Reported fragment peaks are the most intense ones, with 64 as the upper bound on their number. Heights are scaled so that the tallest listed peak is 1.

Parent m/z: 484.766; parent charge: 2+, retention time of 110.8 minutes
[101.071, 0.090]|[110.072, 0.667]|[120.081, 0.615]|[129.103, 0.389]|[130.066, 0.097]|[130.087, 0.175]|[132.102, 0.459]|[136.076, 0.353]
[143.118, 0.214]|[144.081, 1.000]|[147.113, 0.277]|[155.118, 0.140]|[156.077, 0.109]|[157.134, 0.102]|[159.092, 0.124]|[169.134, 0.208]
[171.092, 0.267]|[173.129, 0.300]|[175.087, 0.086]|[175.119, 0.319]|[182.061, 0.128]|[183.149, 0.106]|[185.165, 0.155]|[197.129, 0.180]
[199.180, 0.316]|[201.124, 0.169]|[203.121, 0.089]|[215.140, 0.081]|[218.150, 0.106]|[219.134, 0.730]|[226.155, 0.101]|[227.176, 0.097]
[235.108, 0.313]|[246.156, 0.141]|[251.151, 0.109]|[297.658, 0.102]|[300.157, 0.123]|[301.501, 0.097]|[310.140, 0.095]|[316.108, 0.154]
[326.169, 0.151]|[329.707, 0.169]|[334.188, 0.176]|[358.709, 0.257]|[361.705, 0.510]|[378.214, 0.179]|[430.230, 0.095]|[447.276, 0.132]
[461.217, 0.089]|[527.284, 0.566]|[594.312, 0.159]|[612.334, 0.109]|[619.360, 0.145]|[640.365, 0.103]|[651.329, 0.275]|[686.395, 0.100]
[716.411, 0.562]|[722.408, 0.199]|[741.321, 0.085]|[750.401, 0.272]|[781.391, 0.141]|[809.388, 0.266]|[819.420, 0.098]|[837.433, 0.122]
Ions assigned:
132.102: y1
219.134: y2
197.129: b2
334.188: b3
447.276: b4
594.312: b5
297.658: b5^2
651.329: b6
326.169: b6^2
750.401: b7
837.433: b8
201.124: y2-18
819.420: b8-18
169.134: a2
722.408: a7
110.072: immonium H
Match: PVHLM[+15.9949]GVSL, 99%
Modified residues: oxidation on M5 | Formula: C43H73N11O12S | Monoisotopic mass: 967.5161 Da | Explained intensity: 29% | Bonds covered: 7 of 8 | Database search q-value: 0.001 | Observed mass: 967.517 Da

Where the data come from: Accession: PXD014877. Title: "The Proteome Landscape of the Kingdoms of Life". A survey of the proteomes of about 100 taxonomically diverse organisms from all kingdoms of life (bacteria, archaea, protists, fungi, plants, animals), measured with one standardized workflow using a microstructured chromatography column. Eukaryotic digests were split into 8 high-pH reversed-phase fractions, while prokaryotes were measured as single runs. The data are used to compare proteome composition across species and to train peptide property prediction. Proteins were subjected to digestion with trypsin. MS/MS on Q Exactive, fragmentation by HCD.